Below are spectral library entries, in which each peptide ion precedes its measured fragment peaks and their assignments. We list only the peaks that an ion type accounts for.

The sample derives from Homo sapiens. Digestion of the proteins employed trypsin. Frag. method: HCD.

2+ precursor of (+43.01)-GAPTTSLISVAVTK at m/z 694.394
```text
101.035  23 <b1+>,
129.102  100 <y1-H2O+>,
130.087  26 <y1-NH3+>,
143.118  25 <internal-VA-CO>,
147.113  62 <y1+>,
169.097  17 <internal-AP>,
171.113  84 <internal-VA>,
172.072  21 <b2+>,
173.129  24 <internal-SL-CO>,
181.097  42 <internal-PT-H2O>,
199.108  78 <internal-PT>,
201.123  32 <internal-SL>,
230.150  15 <y2-H2O+>,
248.161  74 <y2+>,
258.144  17 <internal-SVA>,
269.125  18 <b3+>,
282.145  60 <internal-PTT-H2O>,
300.155  15 <internal-PTT>,
347.228  28 <y3+>,
352.163  12 <b4-H2O+>,
371.231  21 <internal-ISVA>,
387.186  14 <internal-PTTS>,
418.266  45 <y4+>,
453.207  23 <b5-H2O+>,
517.338  18 <y5+>,
540.239  13 <b6-H2O+>,
604.366  86 <y6+>,
608.864  33 <y12++>,
717.451  76 <y7+>,
830.537  39 <y8+>,
917.567  73 <y9+>,
1018.613  87 <y10+>,
1119.664  57 <y11+>,
1216.718  23 <y12+>
```
Estimated confidence: near certain

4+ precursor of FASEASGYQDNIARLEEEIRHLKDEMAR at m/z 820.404
```text
120.081  99 <F immonium>,
136.076  10 <Y immonium>,
159.076  5 <internal-AS>,
175.119  9 <y1+>,
189.087  13 <internal-SE-CO>,
191.118  66 <a2+>,
199.071  6 <internal-SE-H2O>,
217.082  22 <internal-SE>,
219.113  56 <b2+>,
243.134  13 <internal-LE>,
270.109  11 <internal-ASE-H2O>,
288.120  11 <internal-ASE>,
306.145  17 <b3+>,
359.157  5 <internal-ASEA>,
377.195  7 <y3+>,
417.176  8 <b4-H2O+>,
435.188  5 <b4+>,
488.214  7 <b5-H2O+>,
506.238  27 <y4+>,
634.848  28 <y10++>,
699.369  6 <y11++>,
741.728  20 <y18+++>,
763.892  8 <y12++>,
780.063  8 <y19+++>,
816.147  9 <p-NH3++++>,
816.397  10 <p-NH3++++ isotope>,
822.754  10 <y20+++>,
823.090  21 <y20+++ isotope>,
877.105  11 <y21+++>,
896.120  37 <y22+++>,
925.132  76 <b24+++>,
948.816  63 <y24+++>,
981.502  5 <y8-H2O+>,
991.826  23 <y25+++>,
999.498  7 <y8+>,
1020.825  100 <y26+++>,
1044.510  19 <y27+++>
```
Estimated confidence: near certain